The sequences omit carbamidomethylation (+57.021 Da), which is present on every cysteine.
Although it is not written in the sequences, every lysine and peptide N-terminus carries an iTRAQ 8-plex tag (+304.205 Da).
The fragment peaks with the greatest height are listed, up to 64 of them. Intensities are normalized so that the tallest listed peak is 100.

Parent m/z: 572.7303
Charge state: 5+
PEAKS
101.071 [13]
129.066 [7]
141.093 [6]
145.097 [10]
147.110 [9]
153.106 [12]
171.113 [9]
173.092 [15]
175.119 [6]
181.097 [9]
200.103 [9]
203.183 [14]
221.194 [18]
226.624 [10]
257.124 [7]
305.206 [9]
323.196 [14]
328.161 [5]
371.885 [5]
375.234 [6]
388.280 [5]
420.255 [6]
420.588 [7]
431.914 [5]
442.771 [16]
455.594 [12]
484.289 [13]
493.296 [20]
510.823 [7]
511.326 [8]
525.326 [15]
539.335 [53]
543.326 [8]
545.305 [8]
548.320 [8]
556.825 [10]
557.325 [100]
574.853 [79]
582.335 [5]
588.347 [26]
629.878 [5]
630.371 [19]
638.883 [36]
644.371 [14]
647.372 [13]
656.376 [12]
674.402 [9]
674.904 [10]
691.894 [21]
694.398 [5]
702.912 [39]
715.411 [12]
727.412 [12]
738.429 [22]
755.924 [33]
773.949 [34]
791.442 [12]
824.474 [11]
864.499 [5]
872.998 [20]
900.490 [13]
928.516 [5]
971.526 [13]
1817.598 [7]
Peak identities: b4²⁺ 557.33; y9²⁺ 574.85; y8²⁺ 539.34; y12²⁺ 702.91; y10²⁺ 638.88; y14²⁺ 773.95; y6 588.35; y13²⁺ 738.43; b3²⁺ 493.30; y10-NH3²⁺ 630.37; b2²⁺ 442.77; b3-H2O²⁺ 484.29; imm Q 101.07; y11²⁺ M+1 674.90; AQ internal 200.10; whole tag 305.21; y11²⁺ 674.40; y7²⁺ M+1 511.33; b4-H2O²⁺ 548.32; y15³⁺ 545.31; y7²⁺ 510.82; GAQ internal 257.12; AG internal 129.07; y1 175.12; y3 375.23; y12-NH3²⁺ 694.40; y10-H2O²⁺ 629.88; AGAQ internal 328.16
Likeliest peptide: M[Oxidation]KTQP[Oxidation]SAAGAQAGKGGVSLR
Estimated probability: 99%
PTMs: oxidation on M1 and oxidation on P5 | Mass error: -0.5 ppm | Share of listed intensity explained: 59% | Backbone bonds with an ion: 15 of 19 | Measured neutral mass: 2858.615 Da

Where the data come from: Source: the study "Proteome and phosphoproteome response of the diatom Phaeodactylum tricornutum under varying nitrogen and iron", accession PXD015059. The sample was sourced from Phaeodactylum tricornutum. Experimental condition: material: cells; fraction: fraction 1. The instrument was LTQ Orbitrap Velos.